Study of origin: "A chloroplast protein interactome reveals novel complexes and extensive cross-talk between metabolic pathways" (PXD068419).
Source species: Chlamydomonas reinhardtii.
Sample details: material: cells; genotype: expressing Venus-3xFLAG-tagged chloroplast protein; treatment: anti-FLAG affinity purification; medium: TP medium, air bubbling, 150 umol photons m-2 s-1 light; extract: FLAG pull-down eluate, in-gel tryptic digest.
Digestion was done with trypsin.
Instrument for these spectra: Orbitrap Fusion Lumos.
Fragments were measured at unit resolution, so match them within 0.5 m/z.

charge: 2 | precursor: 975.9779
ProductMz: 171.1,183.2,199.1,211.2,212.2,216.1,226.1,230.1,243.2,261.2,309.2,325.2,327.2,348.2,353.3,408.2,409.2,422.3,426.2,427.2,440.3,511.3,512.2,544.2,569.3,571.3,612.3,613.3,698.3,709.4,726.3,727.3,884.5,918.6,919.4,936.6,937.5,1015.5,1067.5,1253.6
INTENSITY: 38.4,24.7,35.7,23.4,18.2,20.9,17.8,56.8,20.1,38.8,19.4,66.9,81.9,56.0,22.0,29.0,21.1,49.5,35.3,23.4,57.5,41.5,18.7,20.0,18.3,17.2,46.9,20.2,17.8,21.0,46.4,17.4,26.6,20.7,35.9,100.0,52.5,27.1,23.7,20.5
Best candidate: PTKLEEGEMPLNTYSNK (confident, 99%)
Chemical formula: C84H135N21O30S; Bond coverage: 12 of 16; Neutral mass: 1949.941 Da; Order taken from the database: P1-T2, G7-E8, P10-L11, N16-K17
Explained peaks: 936.6 is y8, 327.2 is b3, 440.3 is b4, 348.2 is y3, 937.5 is y8 isotope, 422.3 is b4-H2O, 612.3 is y5, 726.3 is y6, 511.3 is y4, 261.2 is y2, 171.1 is a2, 919.4 is y8-NH3, 199.1 is b2, 1015.5 is b9, 884.5 is b8, 1067.5 is y9, 709.4 is y6-NH3, 918.6 is y8-H2O or y16-H2O++, 1253.6 is y11, 613.3 is y5 isotope, 243.2 is y2-H2O, 309.2 is b3-H2O, 512.2 is y4 isotope, 569.3 is b5, 698.3 is b6, 727.3 is y6 isotope